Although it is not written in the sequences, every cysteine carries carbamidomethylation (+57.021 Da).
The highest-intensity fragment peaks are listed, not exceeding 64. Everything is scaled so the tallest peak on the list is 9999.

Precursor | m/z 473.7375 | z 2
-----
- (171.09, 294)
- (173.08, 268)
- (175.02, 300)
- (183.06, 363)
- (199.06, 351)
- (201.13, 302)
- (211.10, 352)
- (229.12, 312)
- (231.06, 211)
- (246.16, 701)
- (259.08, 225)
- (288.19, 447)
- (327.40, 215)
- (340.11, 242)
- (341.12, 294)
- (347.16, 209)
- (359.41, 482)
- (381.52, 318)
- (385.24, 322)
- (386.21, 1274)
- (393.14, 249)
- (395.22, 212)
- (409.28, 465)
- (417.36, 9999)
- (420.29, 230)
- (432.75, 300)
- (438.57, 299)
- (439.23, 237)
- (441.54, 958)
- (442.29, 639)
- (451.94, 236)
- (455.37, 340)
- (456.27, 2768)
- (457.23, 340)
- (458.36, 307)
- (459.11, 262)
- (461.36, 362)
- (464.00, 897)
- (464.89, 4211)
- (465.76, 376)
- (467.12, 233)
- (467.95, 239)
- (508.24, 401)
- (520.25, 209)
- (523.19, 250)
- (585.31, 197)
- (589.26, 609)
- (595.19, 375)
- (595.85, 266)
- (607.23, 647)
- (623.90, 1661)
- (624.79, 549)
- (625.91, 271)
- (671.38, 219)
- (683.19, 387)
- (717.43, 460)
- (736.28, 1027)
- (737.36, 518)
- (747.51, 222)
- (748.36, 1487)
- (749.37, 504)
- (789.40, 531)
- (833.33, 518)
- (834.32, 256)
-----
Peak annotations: {"175.02": "y1", "246.16": "y2", "393.14": "y3", "508.24": "y4", "607.23": "y5", "736.28": "y6", "833.33": "y7", "417.36": "y7(2+)", "211.10": "b2", "340.11": "b3", "439.23": "b4", "229.12": "y2-17", "589.26": "y5-18", "683.19": "b6-18", "183.06": "a2", "464.89": "precursor-18(2+)", "737.36": "y6+i", "834.32": "y7+i"}
Sequence: IPEVDM(ox)AR - high, 99%
PTMs: oxidation on M6
Formula: C39H67N11O14S
Theoretical neutral mass: 945.4590 Da
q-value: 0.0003
Stretches of unproven order: none

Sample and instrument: The analysed material came from Mus musculus. Recorded for this sample: material: aortic arch; genotype: Ldlr knockout; medium: high-fat diet; time: 15 weeks of treatment; treatment: control antisense oligonucleotide (ASO-CT). Proteins were digested with trypsin. Recorded with CID fragmentation (instrument: Orbitrap Fusion Lumos). Expect fragment mass errors of up to 0.5 m/z.